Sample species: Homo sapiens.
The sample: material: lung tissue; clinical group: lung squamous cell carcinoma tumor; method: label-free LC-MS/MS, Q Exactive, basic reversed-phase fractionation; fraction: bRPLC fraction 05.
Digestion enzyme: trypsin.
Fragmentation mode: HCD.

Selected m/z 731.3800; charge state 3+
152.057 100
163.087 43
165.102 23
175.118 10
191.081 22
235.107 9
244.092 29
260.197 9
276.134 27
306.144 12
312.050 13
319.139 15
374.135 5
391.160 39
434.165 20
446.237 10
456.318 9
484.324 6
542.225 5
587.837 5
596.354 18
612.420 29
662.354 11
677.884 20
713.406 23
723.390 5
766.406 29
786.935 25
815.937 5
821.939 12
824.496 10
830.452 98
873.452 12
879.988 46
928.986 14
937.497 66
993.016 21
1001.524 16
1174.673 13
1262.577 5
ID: (carb)-FQDVSFAYPNRPDRPVLK
Confidence in the match: high
Molecular formula: C100H150N28O28 | Theoretical neutral mass: 2191.1174 Da | Precursor error: +0.3 ppm | Intensity explained: 66% | Bond coverage: 12 of 17 | Protein: Antigen peptide transporter 2 (TAP2, Q03519) | Location: 470-487 | Taxon: Homo sapiens | Order taken from the database: P9-R11, P12-D13, P15-V16, L17-K18
Fragment annotation:
m/z 830.452: y14++
m/z 937.497: y16++
m/z 879.988: y15++
m/z 163.087: a1
m/z 244.092: internal QD
m/z 612.420: y5
m/z 786.935: y13++
m/z 713.406: y12++
m/z 191.081: b1
m/z 993.016: y17-NH3++
m/z 434.165: b3
m/z 677.884: y11++
m/z 596.354: y10++
m/z 1001.524: y17++
m/z 319.139: b2
m/z 928.986: y16-NH3++
m/z 1174.673: y10-NH3
m/z 821.939: y14-NH3++
m/z 306.144: internal SFA
m/z 824.496: y7
m/z 456.318: y4
m/z 235.107: internal SF
m/z 260.197: y2
m/z 587.837: y10-NH3++